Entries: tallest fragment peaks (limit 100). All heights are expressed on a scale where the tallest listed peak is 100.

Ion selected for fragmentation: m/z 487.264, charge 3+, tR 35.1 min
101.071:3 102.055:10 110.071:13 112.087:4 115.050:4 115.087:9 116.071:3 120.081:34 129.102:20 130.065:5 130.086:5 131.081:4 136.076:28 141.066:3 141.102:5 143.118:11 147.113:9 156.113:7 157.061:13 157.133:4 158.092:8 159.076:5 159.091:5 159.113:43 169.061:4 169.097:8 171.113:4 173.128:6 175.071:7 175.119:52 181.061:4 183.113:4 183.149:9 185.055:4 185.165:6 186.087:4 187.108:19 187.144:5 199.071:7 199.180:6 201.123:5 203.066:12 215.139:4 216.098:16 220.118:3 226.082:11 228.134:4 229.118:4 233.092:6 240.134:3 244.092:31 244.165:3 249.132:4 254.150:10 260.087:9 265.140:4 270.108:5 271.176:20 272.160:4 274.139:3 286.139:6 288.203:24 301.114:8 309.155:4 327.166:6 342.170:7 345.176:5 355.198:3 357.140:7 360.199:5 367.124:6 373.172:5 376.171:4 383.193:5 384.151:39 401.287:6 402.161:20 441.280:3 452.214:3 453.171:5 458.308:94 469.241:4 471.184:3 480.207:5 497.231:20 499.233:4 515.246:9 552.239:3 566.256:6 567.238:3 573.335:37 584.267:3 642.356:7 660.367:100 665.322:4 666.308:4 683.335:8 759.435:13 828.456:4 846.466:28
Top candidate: NEGTIVSVSDGIIR (0.99)
Modifications: none | Chemical formula: C61H106N18O23 | Theoretical neutral mass: 1458.7678 Da | Bond coverage: 12 of 13 | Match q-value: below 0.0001 | Protein: ATP synthase subunit alpha (atpA, B6EHT9) | Protein positions: 27-40
Assignments:
ion	m/z
y_1	175.119
y_2	288.203
y_3	401.287
y_4	458.308
y_5	573.335
y_6	660.367
y_7	759.435
y_8	846.466
b_2	244.092
b_3	301.114
b_4	402.161
b_5	515.246
y_1-NH3	158.092
y_2-NH3	271.176
y_4-NH3	441.280
y_6-H2O	642.356
y_8-H2O	828.456
b_2-H2O	226.082
b_4-H2O	384.151
b_5-H2O	497.231
b_7-H2O	683.335
a_2	216.098
int(GT-CO)	131.081
int(GT-H2O)	141.066
int(GI-CO)	143.118
int(GT)	159.076
int(VS-CO)	159.113
int(VS-H2O)	169.097
int(GI)	171.113
int(SD-CO)	175.071
int(SD-H2O)	185.055
int(VS)	187.108
int(TI-CO)	187.144
int(SD)	203.066
int(TI)	215.139
int(GTI-H2O)	254.150
int(SDG)	260.087
int(GTI)	272.160
int(SVS)	274.139
int(DGI)	286.139
int(SDGI)	373.172
immonium E	102.055
immonium R-NH3	112.087

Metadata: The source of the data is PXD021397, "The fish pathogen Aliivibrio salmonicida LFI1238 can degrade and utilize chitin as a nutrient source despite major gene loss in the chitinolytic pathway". Derived from Aliivibrio salmonicida LFI1238. Recorded for this sample: strain: LFI1238; medium: minimal medium with 1% beta-chitin as sole carbon source; time: mid-exponential phase. Proteolysis was carried out with trypsin. The peptide ions were fragmented by HCD; the mass spectrometer was Q Exactive.